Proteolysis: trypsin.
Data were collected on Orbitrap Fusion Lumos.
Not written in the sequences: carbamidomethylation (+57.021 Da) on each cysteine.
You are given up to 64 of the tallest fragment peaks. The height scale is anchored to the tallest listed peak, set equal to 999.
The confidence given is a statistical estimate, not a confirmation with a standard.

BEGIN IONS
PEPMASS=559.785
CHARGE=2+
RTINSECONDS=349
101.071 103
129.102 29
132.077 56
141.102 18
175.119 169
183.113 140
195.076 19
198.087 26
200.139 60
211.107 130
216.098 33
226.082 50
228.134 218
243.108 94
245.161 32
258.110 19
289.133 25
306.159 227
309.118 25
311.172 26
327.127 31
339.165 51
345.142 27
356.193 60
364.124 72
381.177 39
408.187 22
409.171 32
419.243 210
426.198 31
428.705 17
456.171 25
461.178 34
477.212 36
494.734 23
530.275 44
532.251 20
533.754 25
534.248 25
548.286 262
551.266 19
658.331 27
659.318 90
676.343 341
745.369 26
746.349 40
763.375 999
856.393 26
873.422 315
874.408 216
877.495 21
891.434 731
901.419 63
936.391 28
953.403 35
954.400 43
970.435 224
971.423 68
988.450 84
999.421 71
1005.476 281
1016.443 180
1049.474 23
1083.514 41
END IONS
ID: LNQSQEIMR
Match confidence: 0.99
Modified residues: none
Calculated monoisotopic mass: 1117.5550 Da
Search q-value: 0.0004
Neutral mass: 1117.555 Da
Labelled peaks: 763.38 [y6+]; 891.43 [y7+]; 676.34 [y5+]; 873.42 [y7-H2O+]; 1005.48 [y8+]; 548.29 [y4+]; 306.16 [y2+]; 228.13 [b2+]; 874.41 [y7-NH3+]; 419.24 [y3+]; 175.12 [y1+]; 211.11 [b2-NH3+]; 101.07 [imm. Q]; 243.11 [int NQ]; 659.32 [y5-NH3+]; 988.45 [y8-NH3+]; 356.19 [b3+]; 200.14 [a2+]; 339.17 [b3-NH3+]; 530.28 [y4-H2O+]; 746.35 [y6-NH3+]; 216.10 [int QS]; 426.20 [b4-NH3+]; 327.13 [int SQE-H2O]; 345.14 [int SQE]; 658.33 [y5-H2O+]; 198.09 [int QS-H2O]; 745.37 [y6-H2O+]; 289.13 [y2-NH3+]; 494.73 [y8-NH3++]; 258.11 [int QE]; 551.27 [parent-NH3++]